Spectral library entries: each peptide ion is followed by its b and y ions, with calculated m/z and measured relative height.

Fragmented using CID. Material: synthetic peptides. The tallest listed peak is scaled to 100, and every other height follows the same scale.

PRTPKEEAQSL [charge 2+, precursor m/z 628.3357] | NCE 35
picco 519.2723 int. 100 "b9++"
picco 562.7884 int. 66 "b10++"
picco 580.3566 int. 43 "b5"
picco 909.4789 int. 40 "b8"
picco 501.7588 int. 31 "y9++"
picco 838.4418 int. 29 "b7"
picco 254.1611 int. 26 "b2"
picco 709.3992 int. 22 "b6"
picco 355.2088 int. 18 "b3"
picco 901.4625 int. 17 "y8"
picco 1037.5375 int. 14 "b9"
picco 455.2431 int. 11 "b8++"
picco 219.1339 int. 9 "y2"
picco 1002.5102 int. 9 "y9"
picco 452.2616 int. 8 "b4"
picco 547.2722 int. 8 "y5"
picco 347.1925 int. 6 "y3"
picco 418.2296 int. 5 "y4"
picco 419.7245 int. 5 "b7++"
picco 579.8093 int. 5 "y10++"
picco 676.3148 int. 3 "y6"
picco 804.4098 int. 3 "y7"
picco 1124.5695 int. 3 "b10"

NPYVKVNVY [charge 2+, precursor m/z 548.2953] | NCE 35
picco 491.2738 int. 100 "y8++"
picco 457.7584 int. 86 "b8++"
picco 182.0812 int. 63 "y1"
picco 442.7475 int. 60 "y7++"
picco 914.5094 int. 57 "b8"
picco 622.3559 int. 40 "y5"
picco 721.4243 int. 40 "y6"
picco 981.5404 int. 29 "y8"
picco 884.4876 int. 25 "y7"
picco 375.1663 int. 22 "b3"
picco 474.2347 int. 18 "b4"
picco 281.1496 int. 12 "y2"
picco 815.4410 int. 11 "b7"
picco 212.1030 int. 9 "b2"
picco 701.3981 int. 6 "b6"
picco 494.2609 int. 5 "y4"
picco 408.2242 int. 3 "b7++"
picco 395.1925 int. 2 "y3"
picco 602.3297 int. 2 "b5"

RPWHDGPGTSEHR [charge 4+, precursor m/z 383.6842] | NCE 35
picco 375.1775 int. 100 "b6++"
picco 420.7016 int. 27 "y8++"
picco 312.1779 int. 22 "y2"
picco 452.2146 int. 22 "b8++"
picco 346.6668 int. 21 "b5++"
picco 528.2525 int. 21 "y4"
picco 289.1533 int. 16 "b4++"
picco 478.2150 int. 14 "y9++"
picco 254.1611 int. 13 "b2"
picco 441.2205 int. 13 "y3"
picco 364.5054 int. 12 "b10+++"
picco 264.6299 int. 11 "y4++"
picco 426.8585 int. 11 "y11+++"
picco 502.7385 int. 7 "b9++"
picco 175.1190 int. 6 "y1"
picco 392.1908 int. 6 "y7++"
picco 453.2059 int. 6 "b12+++"
picco 546.7445 int. 6 "y10++"
picco 459.2094 int. 5 "y12+++"
picco 610.7758 int. 5 "b11++"
picco 343.6645 int. 4 "y6++"
picco 423.7039 int. 4 "b7++"
picco 440.2405 int. 4 "b3"
picco 315.1537 int. 3 "y5++"
picco 335.4948 int. 3 "b9+++"
picco 577.2994 int. 2 "b4"
picco 686.3217 int. 2 "y6"
picco 749.3478 int. 2 "b6"
picco 221.1139 int. 1 "y3++"
picco 261.7963 int. 1 "y7+++"
picco 629.3002 int. 1 "y5"
picco 692.3263 int. 1 "b5"

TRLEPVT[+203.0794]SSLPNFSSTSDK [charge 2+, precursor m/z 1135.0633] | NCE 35
picco 982.4476 int. 100 "y9"
picco 1084.5396 int. 70 "y18++"
picco 1287.6791 int. 55 "b10"
picco 500.2827 int. 30 "b4"
picco 1769.8440 int. 18 "y15"
picco 960.9811 int. 17 "b16++"
picco 1645.8431 int. 16 "b13"
picco 1920.9550 int. 16 "b16"
picco 836.8992 int. 14 "y14++"
picco 624.2835 int. 13 "y6"
picco 696.4039 int. 12 "b6"
picco 1095.5317 int. 11 "y10"
picco 771.3519 int. 10 "y7"
picco 1269.5957 int. 9 "y12"
picco 450.2195 int. 8 "y4"
picco 1498.7748 int. 8 "b12"
picco 1732.8752 int. 8 "b14"
picco 1006.4890 int. 7 "y17++"
picco 1087.5630 int. 7 "b8"
picco 1182.5637 int. 7 "y11"
picco 1000.5309 int. 6 "b7"
picco 885.3948 int. 5 "y8"
picco 1174.5950 int. 5 "b9"
picco 1573.7228 int. 5 "y13"
picco 537.2515 int. 4 "y5"
picco 1819.9072 int. 4 "b15"
picco 949.9469 int. 3 "y16++"
picco 1004.4971 int. 3 "b17++"
picco 349.1718 int. 2 "y3"
picco 371.2401 int. 2 "b3"
picco 597.3355 int. 2 "b5"
picco 1062.0106 int. 2 "b18++"
picco 1384.7318 int. 2 "b11"
picco 1898.8866 int. 2 "y16"

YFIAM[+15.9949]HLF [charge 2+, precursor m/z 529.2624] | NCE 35
picco 747.3858 int. 100 "y6"
picco 311.1390 int. 64 "b2"
picco 634.3018 int. 55 "y5"
picco 446.7229 int. 22 "b7++"
picco 424.2231 int. 17 "b3"
picco 447.7307 int. 16 "y7++"
picco 892.4386 int. 16 "b7"
picco 166.0863 int. 13 "y1"
picco 563.2646 int. 11 "y4"
picco 279.1703 int. 10 "y2"
picco 416.2292 int. 8 "y3"
picco 779.3545 int. 8 "b6"
picco 374.1965 int. 7 "y6++"
picco 894.4542 int. 6 "y7"
picco 390.1809 int. 4 "b6++"
picco 495.2602 int. 4 "b4"
picco 642.2956 int. 3 "b5"

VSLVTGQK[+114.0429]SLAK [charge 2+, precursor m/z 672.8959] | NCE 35
picco 946.5316 int. 100 "y8"
picco 845.4839 int. 65 "y7"
picco 579.8457 int. 25 "y10++"
picco 1045.6000 int. 21 "y9"
picco 418.2660 int. 17 "y4"
picco 523.3036 int. 15 "y9++"
picco 660.4039 int. 15 "y5"
picco 623.3617 int. 14 "y11++"
picco 473.7694 int. 13 "y8++"
picco 1198.6790 int. 12 "b11"
picco 300.1918 int. 11 "b3"
picco 788.4625 int. 11 "y6"
picco 399.2602 int. 9 "b4"
picco 927.5258 int. 8 "b8"
picco 1127.6418 int. 7 "b10"
picco 464.2665 int. 6 "b8++"
picco 218.1499 int. 4 "y2"
picco 500.3079 int. 4 "b5"
picco 331.2340 int. 3 "y3"
picco 685.3879 int. 3 "b7"
picco 1014.5579 int. 3 "b9"
picco 1158.6841 int. 3 "y10"
picco 423.2456 int. 2 "y7++"
picco 557.3293 int. 2 "b6"
picco 599.8431 int. 1 "b11++"

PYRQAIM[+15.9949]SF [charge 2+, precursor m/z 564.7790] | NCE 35
picco 417.2245 int. 100 "b3"
picco 729.4042 int. 59 "b6"
picco 400.1537 int. 57 "y3"
picco 482.2395 int. 39 "b8++"
picco 438.7234 int. 38 "b7++"
picco 253.1183 int. 24 "y2"
picco 876.4396 int. 22 "b7"
picco 616.3202 int. 19 "b5"
picco 261.1234 int. 18 "b2"
picco 868.4346 int. 17 "y7"
picco 513.2377 int. 7 "y4"
picco 545.2831 int. 7 "b4"
picco 365.2057 int. 6 "b6++"
picco 963.4717 int. 6 "b8"
picco 166.0863 int. 5 "y1"
picco 712.3334 int. 5 "y6"
picco 1031.4979 int. 3 "y8"
picco 434.7209 int. 2 "y7++"

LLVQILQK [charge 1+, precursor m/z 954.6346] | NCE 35
picco 567.3865 int. 100 "b5"
picco 680.4705 int. 67 "b6"
picco 454.3024 int. 45 "b4"
picco 728.4665 int. 40 "y6"
picco 808.5291 int. 39 "b7"
picco 501.3395 int. 38 "y4"
picco 388.2554 int. 30 "y3"
picco 629.3981 int. 27 "y5"
picco 326.2438 int. 7 "b3"
picco 841.5505 int. 5 "y7"
picco 275.1714 int. 2 "y2"

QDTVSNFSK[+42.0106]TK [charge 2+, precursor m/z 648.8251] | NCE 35
picco 853.4414 int. 100 "y7"
picco 505.2980 int. 33 "y4"
picco 1053.5575 int. 33 "y9"
picco 766.4094 int. 27 "y6"
picco 427.2243 int. 19 "y7++"
picco 952.5098 int. 13 "y8"
picco 244.0928 int. 10 "b2"
picco 418.2660 int. 10 "y3"
picco 444.2089 int. 9 "b4"
picco 248.1605 int. 7 "y2"
picco 326.6869 int. 6 "y5++"
picco 1150.5375 int. 6 "b10"
picco 527.2824 int. 5 "y9++"
picco 345.1405 int. 4 "b3"
picco 476.7585 int. 4 "y8++"
picco 531.2409 int. 3 "b5"
picco 1049.4899 int. 3 "b9"
picco 792.3522 int. 2 "b7"
picco 1168.5845 int. 2 "y10"
picco 575.7724 int. 1 "b10++"
picco 584.7958 int. 1 "y10++"
picco 652.3665 int. 1 "y5"
picco 879.3843 int. 1 "b8"